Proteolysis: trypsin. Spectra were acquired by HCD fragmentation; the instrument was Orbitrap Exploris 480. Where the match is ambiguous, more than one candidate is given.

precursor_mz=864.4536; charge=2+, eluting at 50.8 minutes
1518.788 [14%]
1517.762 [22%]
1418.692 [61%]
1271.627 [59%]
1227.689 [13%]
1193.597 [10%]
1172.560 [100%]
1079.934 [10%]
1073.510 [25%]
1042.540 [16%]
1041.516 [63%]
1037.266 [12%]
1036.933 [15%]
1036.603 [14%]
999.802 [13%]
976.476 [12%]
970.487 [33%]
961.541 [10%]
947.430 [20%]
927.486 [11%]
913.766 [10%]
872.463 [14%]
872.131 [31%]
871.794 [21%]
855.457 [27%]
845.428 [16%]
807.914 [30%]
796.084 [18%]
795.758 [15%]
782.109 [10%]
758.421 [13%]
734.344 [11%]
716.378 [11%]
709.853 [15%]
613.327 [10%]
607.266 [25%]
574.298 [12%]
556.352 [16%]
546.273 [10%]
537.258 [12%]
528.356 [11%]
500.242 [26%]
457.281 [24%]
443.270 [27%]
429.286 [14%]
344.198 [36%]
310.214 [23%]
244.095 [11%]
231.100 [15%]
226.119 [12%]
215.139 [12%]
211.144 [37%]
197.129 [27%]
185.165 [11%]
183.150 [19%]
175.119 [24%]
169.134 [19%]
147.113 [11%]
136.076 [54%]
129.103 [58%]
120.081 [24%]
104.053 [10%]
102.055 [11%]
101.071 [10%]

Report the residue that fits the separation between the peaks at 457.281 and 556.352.
The step is 99.071; valine (V) has residue mass 99.068 and matches it.

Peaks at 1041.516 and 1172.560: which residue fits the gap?
The gap equals 131.044 and corresponds to methionine (M), which has a residue mass of 131.040.

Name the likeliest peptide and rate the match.
IPVFVMADEILGHMR (almost certain, 99%)

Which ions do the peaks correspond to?
y1 175.12, y4 500.24, y5 613.33, y7 855.46, y8 970.49, y9 1041.52, y10 1172.56, y11 1271.63, y12 1418.69, y12 2+ 709.85, y13 1517.76, y14 2+ 807.91, b2 211.14, b3 310.21, b4 457.28, b5 556.35, b7 758.42, a2 183.15, a4 429.29, a5 528.36, internal PV-CO 169.13, internal PV 197.13, internal PVF 344.20, internal PVFV 443.27, E immonium 102.06, M immonium 104.05, F immonium 120.08
Probably co-isolated: MFGRDPKDPFSEIFKVFGMGVPMEGLGGPMGK [z=4] - y1 147.11, y6 546.27, b5 607.27, y8 716.38, y9 845.43, y11 1073.51